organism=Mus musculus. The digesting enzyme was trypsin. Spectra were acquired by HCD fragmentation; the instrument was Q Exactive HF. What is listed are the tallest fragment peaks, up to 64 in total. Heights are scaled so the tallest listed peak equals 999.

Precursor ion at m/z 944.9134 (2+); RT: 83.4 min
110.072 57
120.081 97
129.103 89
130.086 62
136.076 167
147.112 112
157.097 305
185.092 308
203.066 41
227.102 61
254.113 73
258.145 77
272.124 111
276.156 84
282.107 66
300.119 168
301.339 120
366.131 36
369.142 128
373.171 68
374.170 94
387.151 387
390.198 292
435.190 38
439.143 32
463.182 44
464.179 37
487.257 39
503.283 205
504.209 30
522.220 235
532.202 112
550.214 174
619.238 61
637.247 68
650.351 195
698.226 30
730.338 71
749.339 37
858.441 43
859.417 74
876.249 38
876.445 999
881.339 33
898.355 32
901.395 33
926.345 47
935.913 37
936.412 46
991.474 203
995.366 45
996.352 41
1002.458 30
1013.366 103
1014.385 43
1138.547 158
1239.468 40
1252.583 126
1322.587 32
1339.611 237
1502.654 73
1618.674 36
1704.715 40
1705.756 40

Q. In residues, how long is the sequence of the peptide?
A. Its length is 16 residues.

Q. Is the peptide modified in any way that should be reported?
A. The answer is no.

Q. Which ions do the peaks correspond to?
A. 147.112 y1 | 276.156 y2 | 390.198 y3 | 503.283 y4 | 650.351 y5 | 876.445 y7 | 991.474 y8 | 1138.547 y9 | 1252.583 y10 | 1339.611 y11 | 901.395 y15 2+ | 185.092 b2 | 272.124 b3 | 387.151 b4 | 550.214 b5 | 637.247 b6 | 898.355 b8 | 1239.468 b11 | 129.103 y1-H2O | 130.086 y1-NH3 | 258.145 y2-H2O | 373.171 y3-NH3 | 858.441 y7-H2O | 859.417 y7-NH3 | 1322.587 y11-NH3 | 254.113 b3-H2O | 369.142 b4-H2O | 532.202 b5-H2O | 619.238 b6-H2O | 881.339 b8-NH3 | 995.366 b9-H2O | 996.352 b9-NH3 | 157.097 a2 | 522.220 a5 | 935.913 parent-H2O 2+ | 203.066 internal SD | 227.102 internal PE | 282.107 internal PSD-H2O | 300.119 internal PSD | 366.131 internal SDY | 374.170 internal PEF | 463.182 internal PSDY | 464.179 internal SNFD | 487.257 internal PEFL | 730.338 internal PEFLNE | 120.081 F immonium | 136.076 Y immonium | 936.412 parent-H2O 2+ 13C

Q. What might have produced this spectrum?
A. SPSDYSNFDPEFLNEK
Probability: 0.99